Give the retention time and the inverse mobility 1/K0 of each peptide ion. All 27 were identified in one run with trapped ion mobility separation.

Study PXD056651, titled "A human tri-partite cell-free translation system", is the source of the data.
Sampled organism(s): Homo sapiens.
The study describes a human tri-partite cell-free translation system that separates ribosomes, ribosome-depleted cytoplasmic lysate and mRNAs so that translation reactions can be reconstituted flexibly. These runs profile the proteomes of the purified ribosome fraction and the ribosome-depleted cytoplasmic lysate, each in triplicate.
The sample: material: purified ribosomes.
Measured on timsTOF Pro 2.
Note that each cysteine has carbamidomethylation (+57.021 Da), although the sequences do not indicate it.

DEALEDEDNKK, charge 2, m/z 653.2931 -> 1/K0 0.921, RT 11.3 min
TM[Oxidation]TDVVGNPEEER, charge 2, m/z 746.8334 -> 1/K0 0.951, RT 28.7 min
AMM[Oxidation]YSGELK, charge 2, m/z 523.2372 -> 1/K0 0.866, RT 31.0 min
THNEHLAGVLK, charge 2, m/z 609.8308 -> 1/K0 0.913, RT 19.1 min
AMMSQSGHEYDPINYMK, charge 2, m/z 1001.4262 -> 1/K0 1.172, RT 59.1 min
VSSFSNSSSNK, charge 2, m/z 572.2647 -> 1/K0 0.866, RT 11.1 min
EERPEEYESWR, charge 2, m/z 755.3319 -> 1/K0 0.970, RT 33.7 min
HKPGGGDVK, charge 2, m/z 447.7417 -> 1/K0 0.768, RT 0.5 min
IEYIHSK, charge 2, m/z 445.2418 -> 1/K0 0.788, RT 16.4 min
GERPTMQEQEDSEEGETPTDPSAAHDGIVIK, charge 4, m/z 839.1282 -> 1/K0 1.025, RT 47.7 min
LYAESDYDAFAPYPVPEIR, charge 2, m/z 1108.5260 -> 1/K0 1.205, RT 94.2 min
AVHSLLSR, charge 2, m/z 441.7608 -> 1/K0 0.814, RT 22.0 min
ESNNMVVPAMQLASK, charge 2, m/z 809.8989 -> 1/K0 1.051, RT 70.6 min
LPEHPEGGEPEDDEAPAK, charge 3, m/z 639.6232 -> 1/K0 0.813, RT 25.9 min
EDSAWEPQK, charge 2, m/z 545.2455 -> 1/K0 0.843, RT 25.0 min
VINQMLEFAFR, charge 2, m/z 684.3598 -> 1/K0 0.955, RT 93.6 min
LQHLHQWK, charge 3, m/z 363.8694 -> 1/K0 0.693, RT 14.6 min
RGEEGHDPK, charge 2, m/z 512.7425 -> 1/K0 0.807, RT 0.5 min
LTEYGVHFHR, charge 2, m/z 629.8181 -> 1/K0 0.950, RT 30.5 min
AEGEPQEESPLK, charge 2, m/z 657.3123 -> 1/K0 0.933, RT 28.2 min
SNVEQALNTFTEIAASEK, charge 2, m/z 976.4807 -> 1/K0 1.157, RT 95.4 min
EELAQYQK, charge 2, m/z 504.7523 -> 1/K0 0.829, RT 20.2 min
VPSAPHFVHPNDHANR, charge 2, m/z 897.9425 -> 1/K0 1.090, RT 24.5 min
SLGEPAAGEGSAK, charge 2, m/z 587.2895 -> 1/K0 0.882, RT 19.1 min
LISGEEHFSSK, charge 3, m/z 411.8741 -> 1/K0 0.737, RT 24.2 min
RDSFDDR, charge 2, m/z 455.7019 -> 1/K0 0.787, RT 9.7 min
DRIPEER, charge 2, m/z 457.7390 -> 1/K0 0.783, RT 12.3 min